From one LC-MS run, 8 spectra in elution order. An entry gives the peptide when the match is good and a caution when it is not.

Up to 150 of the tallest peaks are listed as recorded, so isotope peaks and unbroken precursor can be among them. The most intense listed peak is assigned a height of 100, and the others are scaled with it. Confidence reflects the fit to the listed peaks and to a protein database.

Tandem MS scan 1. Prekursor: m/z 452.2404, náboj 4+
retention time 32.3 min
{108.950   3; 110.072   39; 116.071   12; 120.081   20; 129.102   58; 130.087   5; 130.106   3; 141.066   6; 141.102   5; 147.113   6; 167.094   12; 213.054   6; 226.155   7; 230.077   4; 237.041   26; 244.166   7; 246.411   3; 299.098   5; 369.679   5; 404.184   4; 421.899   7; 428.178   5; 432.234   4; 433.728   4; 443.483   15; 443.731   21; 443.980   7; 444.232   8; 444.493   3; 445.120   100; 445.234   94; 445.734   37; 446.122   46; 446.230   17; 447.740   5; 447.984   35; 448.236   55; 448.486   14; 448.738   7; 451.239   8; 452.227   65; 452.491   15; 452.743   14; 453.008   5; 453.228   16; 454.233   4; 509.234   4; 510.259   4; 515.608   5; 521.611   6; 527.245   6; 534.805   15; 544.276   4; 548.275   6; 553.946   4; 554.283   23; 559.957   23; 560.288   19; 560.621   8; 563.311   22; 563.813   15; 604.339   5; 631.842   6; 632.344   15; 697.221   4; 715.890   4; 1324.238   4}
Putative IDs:
#1 KDNSVH(+57.02)WERPQKPK (low, 60%)
#2 KDNSVHWE(+57.02)RPQKPK (very low, 5%)
The fragments leave the site open.
Fragment assignments, taking the likeliest candidate: y1 = 147.113, y2 = 244.166, y8^2 = 534.805, y9^2 = 631.842, y12^3 = 521.611, y13^3 = 559.957, b5 = 544.276, b6^2 = 369.679, b8^2 = 527.245, b13^3 = 553.946, y1-18 = 129.102, y1-17 = 130.087, y2-18 = 226.155, y11-18^2 = 715.890, b4-17 = 428.178, parent-18^4 = 447.740, parent-17^4 = 447.984, Imm-H = 110.072, y1-18+i = 130.106, parent-17^4+i = 448.236, parent-17^4+2i = 448.486, parent-17^4+3i = 448.738, y13^3+i = 560.288, y13^3+2i = 560.621

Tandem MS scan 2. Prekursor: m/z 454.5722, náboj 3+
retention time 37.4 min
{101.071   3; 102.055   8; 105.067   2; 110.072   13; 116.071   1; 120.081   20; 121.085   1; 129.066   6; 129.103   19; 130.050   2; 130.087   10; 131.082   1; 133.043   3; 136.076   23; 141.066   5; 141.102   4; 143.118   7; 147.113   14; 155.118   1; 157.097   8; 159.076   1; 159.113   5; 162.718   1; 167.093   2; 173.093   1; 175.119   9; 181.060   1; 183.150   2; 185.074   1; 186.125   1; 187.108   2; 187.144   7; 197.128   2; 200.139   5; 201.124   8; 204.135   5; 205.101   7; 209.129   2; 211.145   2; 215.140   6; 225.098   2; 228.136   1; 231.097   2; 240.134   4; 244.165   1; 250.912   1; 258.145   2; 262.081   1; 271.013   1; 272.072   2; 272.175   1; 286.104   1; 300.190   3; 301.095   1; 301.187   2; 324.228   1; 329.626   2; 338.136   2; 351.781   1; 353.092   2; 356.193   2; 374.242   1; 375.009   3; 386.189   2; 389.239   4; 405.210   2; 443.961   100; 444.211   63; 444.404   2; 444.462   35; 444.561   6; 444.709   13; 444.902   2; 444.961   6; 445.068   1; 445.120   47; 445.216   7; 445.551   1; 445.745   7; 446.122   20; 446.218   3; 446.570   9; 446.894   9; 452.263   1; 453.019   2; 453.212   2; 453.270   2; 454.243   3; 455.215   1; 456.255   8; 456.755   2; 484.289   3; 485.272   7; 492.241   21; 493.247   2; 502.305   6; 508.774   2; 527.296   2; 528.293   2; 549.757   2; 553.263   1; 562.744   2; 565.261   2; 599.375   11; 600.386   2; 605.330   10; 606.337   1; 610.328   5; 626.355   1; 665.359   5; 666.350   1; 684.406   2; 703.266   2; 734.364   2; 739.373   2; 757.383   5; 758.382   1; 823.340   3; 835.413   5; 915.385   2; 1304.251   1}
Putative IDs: no reliable match

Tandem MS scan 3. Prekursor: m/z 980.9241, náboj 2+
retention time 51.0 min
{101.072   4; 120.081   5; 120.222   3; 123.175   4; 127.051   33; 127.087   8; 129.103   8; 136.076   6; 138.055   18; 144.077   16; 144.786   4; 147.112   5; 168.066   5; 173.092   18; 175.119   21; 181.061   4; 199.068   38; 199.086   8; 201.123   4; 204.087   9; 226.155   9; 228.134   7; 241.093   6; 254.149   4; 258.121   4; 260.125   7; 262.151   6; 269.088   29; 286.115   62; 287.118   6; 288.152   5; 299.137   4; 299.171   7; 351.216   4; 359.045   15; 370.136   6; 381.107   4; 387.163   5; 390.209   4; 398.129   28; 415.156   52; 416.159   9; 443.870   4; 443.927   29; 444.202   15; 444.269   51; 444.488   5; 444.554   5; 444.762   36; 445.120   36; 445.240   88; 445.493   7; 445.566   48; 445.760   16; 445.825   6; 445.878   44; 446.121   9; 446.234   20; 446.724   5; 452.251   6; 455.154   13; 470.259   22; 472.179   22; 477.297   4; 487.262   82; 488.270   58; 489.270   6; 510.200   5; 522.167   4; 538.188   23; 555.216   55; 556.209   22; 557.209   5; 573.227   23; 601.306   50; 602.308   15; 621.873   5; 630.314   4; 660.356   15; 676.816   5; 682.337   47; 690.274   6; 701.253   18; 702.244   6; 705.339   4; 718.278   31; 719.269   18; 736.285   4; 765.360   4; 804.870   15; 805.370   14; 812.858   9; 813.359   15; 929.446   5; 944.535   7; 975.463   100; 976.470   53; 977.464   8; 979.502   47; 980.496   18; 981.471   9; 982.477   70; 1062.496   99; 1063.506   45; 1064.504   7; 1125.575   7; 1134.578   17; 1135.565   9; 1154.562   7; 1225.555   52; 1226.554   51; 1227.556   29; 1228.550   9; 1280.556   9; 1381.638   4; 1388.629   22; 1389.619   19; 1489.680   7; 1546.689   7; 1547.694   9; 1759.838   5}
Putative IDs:
#1 (+57.02)-NNEGTYYSPNYNPQSR (low, 55%)
Fragment assignments: y1 = 175.119, y2 = 262.151, y3 = 390.209, y4 = 487.262, y5 = 601.306, y8 = 975.463, y9 = 1062.496, y10 = 1225.555, y11 = 1388.629, y12 = 1489.680, y13 = 1546.689, b2 = 286.115, b3 = 415.156, b4 = 472.179, b5 = 573.227, b6 = 736.285, b2-17 = 269.088, b3-17 = 398.129, b4-17 = 455.154, b5-18 = 555.216, b6-18 = 718.278, b6-17 = 719.269, a1 = 144.077, a2 = 258.121, a3 = 387.163, internal-SPN = 299.137, Imm-Q = 101.072, Imm-Y = 136.076, b2+i = 287.118, b3+i = 416.159, y5+i = 602.308, y8+i = 976.470, y8+2i = 977.464, y9+i = 1063.506, y9+2i = 1064.504, y10+i = 1226.554, y10+2i = 1227.556, y10+3i = 1228.550, y13+i = 1547.694

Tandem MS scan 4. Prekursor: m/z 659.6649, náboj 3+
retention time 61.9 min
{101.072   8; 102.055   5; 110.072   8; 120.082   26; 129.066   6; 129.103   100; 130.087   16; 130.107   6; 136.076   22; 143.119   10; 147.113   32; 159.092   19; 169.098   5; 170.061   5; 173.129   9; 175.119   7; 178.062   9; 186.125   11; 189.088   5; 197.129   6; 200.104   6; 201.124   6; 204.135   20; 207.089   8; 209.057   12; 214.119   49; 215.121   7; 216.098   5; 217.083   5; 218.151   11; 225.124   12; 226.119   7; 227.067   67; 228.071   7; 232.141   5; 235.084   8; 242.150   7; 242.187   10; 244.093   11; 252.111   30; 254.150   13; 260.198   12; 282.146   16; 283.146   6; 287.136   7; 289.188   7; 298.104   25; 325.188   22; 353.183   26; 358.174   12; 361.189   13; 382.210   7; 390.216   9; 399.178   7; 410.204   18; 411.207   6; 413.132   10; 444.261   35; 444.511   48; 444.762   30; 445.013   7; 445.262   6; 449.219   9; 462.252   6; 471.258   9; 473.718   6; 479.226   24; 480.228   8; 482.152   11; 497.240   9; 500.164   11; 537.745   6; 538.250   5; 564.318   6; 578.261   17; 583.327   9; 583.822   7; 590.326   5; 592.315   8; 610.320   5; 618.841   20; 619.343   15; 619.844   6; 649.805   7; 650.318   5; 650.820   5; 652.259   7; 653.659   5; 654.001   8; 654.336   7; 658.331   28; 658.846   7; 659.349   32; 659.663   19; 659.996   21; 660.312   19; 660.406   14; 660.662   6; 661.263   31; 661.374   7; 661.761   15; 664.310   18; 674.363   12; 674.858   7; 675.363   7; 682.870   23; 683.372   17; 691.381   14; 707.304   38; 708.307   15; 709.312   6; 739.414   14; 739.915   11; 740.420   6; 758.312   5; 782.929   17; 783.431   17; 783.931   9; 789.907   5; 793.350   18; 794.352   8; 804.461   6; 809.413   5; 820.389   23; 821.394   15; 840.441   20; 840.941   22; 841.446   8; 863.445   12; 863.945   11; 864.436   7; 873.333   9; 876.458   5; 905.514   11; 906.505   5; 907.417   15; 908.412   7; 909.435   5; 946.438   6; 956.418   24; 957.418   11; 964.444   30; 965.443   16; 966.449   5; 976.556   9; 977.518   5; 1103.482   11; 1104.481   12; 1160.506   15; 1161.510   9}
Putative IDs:
#1 (+57.02)-GHFTEEDKATITSLWGK (low, 40%)
#2 GH(+57.02)FTEEDKATITSLWGK (very low, 30%)
The fragments leave the site open.
Fragment assignments, taking the likeliest candidate: y1 = 147.113, y2 = 204.135, y3 = 390.216, y5 = 590.326, y6 = 691.381, y7 = 804.461, y8 = 905.514, y9 = 976.556, y14^2 = 789.907, y15^2 = 863.445, b2 = 252.111, b3 = 399.178, b6 = 758.312, b7 = 873.333, y1-18 = 129.103, y1-17 = 130.087, y2-18 = 186.125, y8-18^2 = 444.261, b10-18^2 = 578.261, b16-17^2 = 907.417, parent-18^3 = 653.659, parent^3 = 659.663, Imm-E = 102.055, Imm-H = 110.072, Imm-F = 120.082, Imm-W = 159.092, y1-18+i = 130.107, y8-18^2+i = 444.762, y8-18^2+2i = 445.262, parent^3+i = 659.996, y15^2+i = 863.945

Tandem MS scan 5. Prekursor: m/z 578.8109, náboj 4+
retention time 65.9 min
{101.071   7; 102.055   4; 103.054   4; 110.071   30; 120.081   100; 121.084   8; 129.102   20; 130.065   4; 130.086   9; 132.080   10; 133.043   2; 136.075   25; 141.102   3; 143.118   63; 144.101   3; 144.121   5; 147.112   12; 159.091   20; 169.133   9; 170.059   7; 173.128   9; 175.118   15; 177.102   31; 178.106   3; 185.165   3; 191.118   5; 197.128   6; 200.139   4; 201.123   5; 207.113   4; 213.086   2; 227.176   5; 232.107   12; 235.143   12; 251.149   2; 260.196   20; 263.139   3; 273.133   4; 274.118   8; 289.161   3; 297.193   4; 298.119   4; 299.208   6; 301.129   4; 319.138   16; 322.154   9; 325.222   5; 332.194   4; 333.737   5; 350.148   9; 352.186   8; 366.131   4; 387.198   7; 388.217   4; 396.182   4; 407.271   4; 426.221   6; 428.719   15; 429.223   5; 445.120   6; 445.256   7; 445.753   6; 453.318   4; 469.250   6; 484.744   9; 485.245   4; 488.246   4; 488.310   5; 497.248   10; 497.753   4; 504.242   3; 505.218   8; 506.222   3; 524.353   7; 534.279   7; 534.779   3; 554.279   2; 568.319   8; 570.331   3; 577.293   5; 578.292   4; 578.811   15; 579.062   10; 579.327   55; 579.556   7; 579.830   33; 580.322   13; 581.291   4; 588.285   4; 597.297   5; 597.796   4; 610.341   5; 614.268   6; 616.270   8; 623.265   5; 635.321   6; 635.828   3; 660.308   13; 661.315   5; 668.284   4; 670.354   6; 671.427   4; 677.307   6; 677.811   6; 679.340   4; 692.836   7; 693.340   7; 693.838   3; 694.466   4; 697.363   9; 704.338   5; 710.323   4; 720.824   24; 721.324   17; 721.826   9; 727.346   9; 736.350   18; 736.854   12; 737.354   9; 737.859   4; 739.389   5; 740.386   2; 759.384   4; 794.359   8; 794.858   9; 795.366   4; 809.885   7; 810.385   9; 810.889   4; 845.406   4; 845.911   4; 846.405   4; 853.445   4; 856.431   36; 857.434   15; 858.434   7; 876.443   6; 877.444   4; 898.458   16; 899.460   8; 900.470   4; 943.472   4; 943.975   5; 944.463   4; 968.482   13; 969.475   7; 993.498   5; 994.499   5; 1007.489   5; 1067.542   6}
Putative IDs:
#1 (+57.02)-LKKPVAFSDYIHPVC(+57.02)LPDR (low, 50%)
#2 LK(+57.02)KPVAFSDYIHPVC(+57.02)LPDR (very low, 20%)
The fragments leave the site open.
Fragment assignments, taking the likeliest candidate: y1 = 175.118, y3 = 387.198, y5 = 660.308, y6 = 759.384, y7 = 856.431, y7^2 = 428.719, y8 = 993.498, y8^2 = 497.248, y10^2 = 635.321, y11^2 = 692.836, y12^2 = 736.350, y13^2 = 809.885, y14^2 = 845.406, y16^2 = 943.472, b2 = 299.208, b4 = 524.353, y8-18^2 = 488.246, y12-18^2 = 727.346, b2-18^2 = 141.102, b15-17^2 = 898.458, a1 = 143.118, parent^4 = 578.811, internal-PV-28 = 169.133, internal-PV = 197.128, internal-PD = 213.086, internal-IH = 251.149, internal-KPV = 325.222, internal-SDY = 366.131, internal-KKPV = 453.318, Imm-H = 110.071, Imm-F = 120.081, Imm-C(cam) = 133.043, Imm-Y = 136.075, Imm-F+i = 121.084, a1+i = 144.121, y7^2+i = 429.223, y8^2+i = 497.753, parent^4+i = 579.062, y10^2+i = 635.828, y5+i = 661.315, y11^2+i = 693.340, y11^2+2i = 693.838, y12^2+i = 736.854, y12^2+2i = 737.354, y12^2+3i = 737.859, y13^2+i = 810.385, y13^2+2i = 810.889, y14^2+i = 845.911, y14^2+2i = 846.405, y7+i = 857.434, y7+2i = 858.434, y16^2+i = 943.975, y8+i = 994.499

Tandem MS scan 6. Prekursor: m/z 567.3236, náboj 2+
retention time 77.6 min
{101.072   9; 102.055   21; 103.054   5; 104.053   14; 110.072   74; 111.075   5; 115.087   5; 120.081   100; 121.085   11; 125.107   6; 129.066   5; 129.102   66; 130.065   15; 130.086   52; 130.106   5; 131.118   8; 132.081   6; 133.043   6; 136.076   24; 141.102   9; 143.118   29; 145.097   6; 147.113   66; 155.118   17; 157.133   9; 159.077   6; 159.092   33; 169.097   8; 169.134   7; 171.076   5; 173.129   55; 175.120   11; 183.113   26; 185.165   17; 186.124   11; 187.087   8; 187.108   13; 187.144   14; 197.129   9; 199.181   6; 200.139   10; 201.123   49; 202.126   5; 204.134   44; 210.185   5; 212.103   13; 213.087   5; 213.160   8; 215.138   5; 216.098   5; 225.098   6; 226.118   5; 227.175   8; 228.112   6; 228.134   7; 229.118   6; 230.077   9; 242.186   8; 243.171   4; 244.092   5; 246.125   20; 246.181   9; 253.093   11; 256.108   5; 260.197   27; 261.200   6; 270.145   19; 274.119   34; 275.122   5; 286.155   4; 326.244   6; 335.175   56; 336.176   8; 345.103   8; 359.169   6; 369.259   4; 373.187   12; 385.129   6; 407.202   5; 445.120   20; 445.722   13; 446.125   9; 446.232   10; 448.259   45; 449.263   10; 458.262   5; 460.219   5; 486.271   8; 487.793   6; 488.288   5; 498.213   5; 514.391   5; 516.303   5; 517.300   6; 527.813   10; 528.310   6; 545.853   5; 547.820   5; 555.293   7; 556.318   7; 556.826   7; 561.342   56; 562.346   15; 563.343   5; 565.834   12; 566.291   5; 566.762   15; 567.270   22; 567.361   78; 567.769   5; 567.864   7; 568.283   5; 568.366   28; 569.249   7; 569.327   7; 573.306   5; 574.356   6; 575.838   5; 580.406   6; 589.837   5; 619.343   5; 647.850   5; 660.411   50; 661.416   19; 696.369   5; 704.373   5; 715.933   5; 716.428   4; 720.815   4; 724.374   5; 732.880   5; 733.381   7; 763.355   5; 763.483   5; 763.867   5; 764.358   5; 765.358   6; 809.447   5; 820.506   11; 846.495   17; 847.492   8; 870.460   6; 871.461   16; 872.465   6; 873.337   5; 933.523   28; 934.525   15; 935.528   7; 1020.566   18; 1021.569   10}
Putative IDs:
#1 LSSWVLLM(+57.02)K (low, 50%)
#2 LSSWVLLMK(+57.02) (very low, 25%)
The fragments leave the site open.
Fragment assignments, taking the likeliest candidate: y1 = 147.113, y2 = 335.175, y3 = 448.259, y4 = 561.342, y5 = 660.411, y6 = 846.495, y7 = 933.523, b2 = 201.123, b5 = 573.306, y1-18 = 129.102, y1-17 = 130.086, y7-18^2 = 458.262, b2-18 = 183.113, b3-18 = 270.145, b5-18 = 555.293, a2 = 173.129, internal-VLL = 326.244, internal-SWV = 373.187, internal-SSWV = 460.219, internal-SWVL = 486.271, Imm-M = 104.053, Imm-W = 159.092, y1-18+i = 130.106, b2+i = 202.126, y2+i = 336.176, y3+i = 449.263, y4+i = 562.346, y5+i = 661.416, y6+i = 847.492, y7+i = 934.525, y7+2i = 935.528

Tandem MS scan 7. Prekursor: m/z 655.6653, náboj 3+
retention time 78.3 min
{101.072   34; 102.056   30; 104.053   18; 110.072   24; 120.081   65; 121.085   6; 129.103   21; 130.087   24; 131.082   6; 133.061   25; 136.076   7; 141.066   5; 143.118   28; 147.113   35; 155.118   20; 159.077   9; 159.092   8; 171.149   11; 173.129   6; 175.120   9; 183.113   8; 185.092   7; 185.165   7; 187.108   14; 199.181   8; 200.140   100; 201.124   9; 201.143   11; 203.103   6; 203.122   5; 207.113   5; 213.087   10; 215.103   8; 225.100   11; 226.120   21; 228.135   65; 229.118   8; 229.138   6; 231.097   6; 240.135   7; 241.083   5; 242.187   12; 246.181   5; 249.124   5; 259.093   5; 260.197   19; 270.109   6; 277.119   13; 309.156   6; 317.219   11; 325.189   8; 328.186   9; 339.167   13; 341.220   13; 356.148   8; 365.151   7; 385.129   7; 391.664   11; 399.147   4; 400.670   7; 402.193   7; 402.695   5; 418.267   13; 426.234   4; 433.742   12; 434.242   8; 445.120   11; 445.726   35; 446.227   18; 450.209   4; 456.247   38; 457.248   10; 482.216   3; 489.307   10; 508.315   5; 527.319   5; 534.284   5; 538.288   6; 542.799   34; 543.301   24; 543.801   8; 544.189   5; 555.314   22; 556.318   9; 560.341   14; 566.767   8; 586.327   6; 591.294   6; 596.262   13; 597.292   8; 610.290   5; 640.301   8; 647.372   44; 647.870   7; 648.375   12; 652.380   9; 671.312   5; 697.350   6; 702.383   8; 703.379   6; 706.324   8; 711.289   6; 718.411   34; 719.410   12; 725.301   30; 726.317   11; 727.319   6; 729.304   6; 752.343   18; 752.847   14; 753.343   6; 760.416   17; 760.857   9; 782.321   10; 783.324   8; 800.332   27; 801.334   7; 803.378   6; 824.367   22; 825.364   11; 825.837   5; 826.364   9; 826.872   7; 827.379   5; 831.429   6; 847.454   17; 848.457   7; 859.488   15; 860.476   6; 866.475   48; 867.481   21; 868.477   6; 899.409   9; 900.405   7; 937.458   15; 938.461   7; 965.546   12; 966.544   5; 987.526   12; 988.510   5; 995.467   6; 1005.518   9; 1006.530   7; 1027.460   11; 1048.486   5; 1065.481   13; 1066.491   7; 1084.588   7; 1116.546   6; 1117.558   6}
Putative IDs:
#1 (+57.02)-AVLDVFEEGTEASAATAVK (medium, 70%)
Fragment assignments: y1 = 147.113, y2 = 246.181, y3 = 317.219, y4 = 418.267, y5 = 489.307, y6 = 560.341, y7 = 647.372, y8 = 718.411, y9 = 847.454, y11 = 1005.518, b2 = 228.135, b3 = 341.220, b4 = 456.247, b5 = 555.314, b6 = 702.383, b7 = 831.429, y1-18 = 129.103, y1-17 = 130.087, y4-17^2 = 201.124, y12-18 = 1116.546, a1 = 101.072, a2 = 200.140, a5 = 527.319, internal-VLD = 328.186, Imm-E = 102.056, Imm-F = 120.081, Imm-F+i = 121.085, a2+i = 201.143, b2+i = 229.138, b4+i = 457.248, b5+i = 556.318, y7+i = 648.375, y8+i = 719.410, y9+i = 848.457, y11+i = 1006.530, y12-18+i = 1117.558

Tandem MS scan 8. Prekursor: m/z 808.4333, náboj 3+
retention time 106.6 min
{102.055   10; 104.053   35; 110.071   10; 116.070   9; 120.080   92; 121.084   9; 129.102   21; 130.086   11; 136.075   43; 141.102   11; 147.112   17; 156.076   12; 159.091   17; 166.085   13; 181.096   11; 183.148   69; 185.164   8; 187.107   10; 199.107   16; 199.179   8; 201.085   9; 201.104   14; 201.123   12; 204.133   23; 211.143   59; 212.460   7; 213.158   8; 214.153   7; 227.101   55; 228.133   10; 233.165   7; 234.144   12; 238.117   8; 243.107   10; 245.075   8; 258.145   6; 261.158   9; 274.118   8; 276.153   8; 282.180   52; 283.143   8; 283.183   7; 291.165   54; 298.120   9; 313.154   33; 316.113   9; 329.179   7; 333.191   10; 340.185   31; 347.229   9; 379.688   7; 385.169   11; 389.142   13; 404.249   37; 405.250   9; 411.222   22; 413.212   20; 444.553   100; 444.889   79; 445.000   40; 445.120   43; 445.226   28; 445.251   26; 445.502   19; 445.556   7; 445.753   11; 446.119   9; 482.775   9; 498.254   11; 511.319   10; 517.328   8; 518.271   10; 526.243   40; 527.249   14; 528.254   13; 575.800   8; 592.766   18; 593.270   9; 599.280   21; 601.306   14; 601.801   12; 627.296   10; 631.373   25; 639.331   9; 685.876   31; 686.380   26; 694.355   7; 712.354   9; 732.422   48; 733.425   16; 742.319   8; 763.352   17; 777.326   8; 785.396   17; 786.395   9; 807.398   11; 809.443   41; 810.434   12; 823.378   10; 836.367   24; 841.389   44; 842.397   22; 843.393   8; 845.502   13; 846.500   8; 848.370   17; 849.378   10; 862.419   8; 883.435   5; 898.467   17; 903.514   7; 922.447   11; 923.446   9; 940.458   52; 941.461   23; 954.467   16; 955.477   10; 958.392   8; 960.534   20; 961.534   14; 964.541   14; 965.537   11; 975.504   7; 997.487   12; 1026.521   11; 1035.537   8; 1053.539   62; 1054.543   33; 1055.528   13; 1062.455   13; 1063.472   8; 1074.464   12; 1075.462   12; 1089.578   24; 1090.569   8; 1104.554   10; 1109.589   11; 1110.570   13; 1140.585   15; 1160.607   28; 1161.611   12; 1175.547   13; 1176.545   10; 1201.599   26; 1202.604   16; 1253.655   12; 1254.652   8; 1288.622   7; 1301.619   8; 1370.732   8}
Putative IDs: no confident match

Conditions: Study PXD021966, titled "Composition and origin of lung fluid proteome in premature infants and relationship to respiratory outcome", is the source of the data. The sample material stems from Homo sapiens. Global proteomics of tracheal aspirate and plasma from intubated extremely premature infants with lung injury, to find the composition and origin of lung fluid proteins and candidate biomarkers of later respiratory outcome. This deposit contains tracheal aspirate and plasma runs from different infants. Sample details: material: blood plasma; clinical group: intubated premature infant with lung injury. Digested with trypsin. Recorded with HCD fragmentation (instrument: Q Exactive).